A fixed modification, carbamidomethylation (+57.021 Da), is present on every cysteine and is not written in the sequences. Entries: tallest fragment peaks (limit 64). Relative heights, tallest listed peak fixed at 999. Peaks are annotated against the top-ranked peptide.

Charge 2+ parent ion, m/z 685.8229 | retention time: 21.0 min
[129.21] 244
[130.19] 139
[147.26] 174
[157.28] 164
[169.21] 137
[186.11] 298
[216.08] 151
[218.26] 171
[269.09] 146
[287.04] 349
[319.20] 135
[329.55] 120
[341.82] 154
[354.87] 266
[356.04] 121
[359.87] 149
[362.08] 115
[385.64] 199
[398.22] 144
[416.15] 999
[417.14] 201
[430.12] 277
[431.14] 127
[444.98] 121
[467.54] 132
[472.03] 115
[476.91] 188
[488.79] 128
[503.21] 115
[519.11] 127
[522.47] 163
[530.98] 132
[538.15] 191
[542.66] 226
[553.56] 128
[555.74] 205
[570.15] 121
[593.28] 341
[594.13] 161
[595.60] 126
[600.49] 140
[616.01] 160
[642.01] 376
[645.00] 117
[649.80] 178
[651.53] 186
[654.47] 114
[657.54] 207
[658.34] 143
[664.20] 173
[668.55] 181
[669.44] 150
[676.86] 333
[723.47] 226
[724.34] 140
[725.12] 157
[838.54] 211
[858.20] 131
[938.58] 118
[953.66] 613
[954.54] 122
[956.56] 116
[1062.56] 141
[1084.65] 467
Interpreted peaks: 147.26 = y1, 218.26 = y2, 319.20 = y3, 416.15 = y4, 553.56 = y5, 723.47 = y7, 838.54 = y8, 953.66 = y9, 1084.65 = y10, 593.28 = y11(2+), 186.11 = b2, 287.04 = b3, 129.21 = y1-H2O, 169.21 = b2-NH3, 269.09 = b3-H2O, 676.86 = p-H2O(2+), 417.14 = y4 isotope, 954.54 = y9 isotope
Proposed peptide: ANTMDDGLHPTAK (almost certain, 99%)
PTMs: none | Molecular formula: C56H91N17O21S | Monoisotopic mass: 1369.6296 Da | Error: +1.2 ppm | Explained intensity: 42% | Backbone bonds with an ion: 10 of 12 | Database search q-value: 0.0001 | Order not fixed by the main ion series: A1-N2, G7-L8

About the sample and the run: Sample: Methylorubrum extorquens PA1. The sample: strain: PA1; material: bacterial cells. Cleaved with trypsin. Fragmentation by HCD; spectra measured on Orbitrap Fusion. Low-resolution MS/MS; allow 0.5 m/z on fragment masses.